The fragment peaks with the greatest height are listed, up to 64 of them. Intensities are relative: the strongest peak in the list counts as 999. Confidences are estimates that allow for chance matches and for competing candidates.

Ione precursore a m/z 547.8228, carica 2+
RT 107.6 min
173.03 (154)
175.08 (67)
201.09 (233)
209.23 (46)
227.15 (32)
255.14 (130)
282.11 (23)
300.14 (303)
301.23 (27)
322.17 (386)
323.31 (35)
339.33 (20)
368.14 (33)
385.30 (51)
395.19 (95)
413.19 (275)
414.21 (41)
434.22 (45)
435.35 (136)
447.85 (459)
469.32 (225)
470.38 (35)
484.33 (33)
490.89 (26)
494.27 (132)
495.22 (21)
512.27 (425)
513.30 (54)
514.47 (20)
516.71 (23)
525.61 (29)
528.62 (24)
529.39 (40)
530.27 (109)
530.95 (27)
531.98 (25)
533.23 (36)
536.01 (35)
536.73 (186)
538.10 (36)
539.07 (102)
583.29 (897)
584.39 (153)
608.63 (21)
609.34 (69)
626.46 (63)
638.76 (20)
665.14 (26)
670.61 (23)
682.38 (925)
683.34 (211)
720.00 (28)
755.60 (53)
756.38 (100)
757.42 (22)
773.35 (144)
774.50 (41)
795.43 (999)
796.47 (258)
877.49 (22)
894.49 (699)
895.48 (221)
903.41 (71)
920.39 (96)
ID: SLVLVNFFR
Reliability: 99%
Calculated monoisotopic mass: 1093.6284 Da; Matched intensity: 86%; Bonds covered: 7 of 8; Order taken from the database: S1-L2
Labelled peaks:
- a2, 173.03
- y1, 175.08
- b2, 201.09
- b3-H2O, 282.11
- b3, 300.14
- y2, 322.17
- a4, 385.30
- b4-H2O, 395.19
- b4, 413.19
- b4 M+1, 414.21
- y7²⁺, 447.85
- y3, 469.32
- y3 M+1, 470.38
- a5, 484.33
- b5-H2O, 494.27
- b5-H2O M+1, 495.22
- b5, 512.27
- b5 M+1, 513.30
- precursor-H2O²⁺, 539.07
- y4, 583.29
- y4 M+1, 584.39
- b6-NH3, 609.34
- b6, 626.46
- y5, 682.38
- y5 M+1, 683.34
- b7-NH3, 756.38
- b7-NH3 M+1, 757.42
- b7, 773.35
- b7 M+1, 774.50
- y6, 795.43
- y6 M+1, 796.47
- y7-NH3, 877.49
- y7, 894.49
- y7 M+1, 895.48
- b8-NH3, 903.41
- b8, 920.39

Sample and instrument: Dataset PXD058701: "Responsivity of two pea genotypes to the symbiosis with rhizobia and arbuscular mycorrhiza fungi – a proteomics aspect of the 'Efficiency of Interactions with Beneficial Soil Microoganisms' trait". This sample is of Lathyrus oleraceus origin. The study compares root proteome responses of a highly symbiotically responsive pea genotype (k-8274) and a low-responsive genotype (k-3358) grown in non-sterile soil. Plants were left uninoculated, given mineral nitrogen, inoculated with rhizobia, or co-inoculated with rhizobia and arbuscular mycorrhizal fungi, and roots were harvested after four weeks. This deposit holds only a subset of runs (control and rhizobia plus AMF). Sample conditions: strain: k-3358 (low responsive); material: root; treatment: non-inoculated control; time: 4 weeks growth; medium: non-sterile soil. Digestion of the proteins employed trypsin. The mass spectrometer used was LTQ Orbitrap, with CID as the fragmentation method. MS2 resolution: low (0.5 m/z tolerance).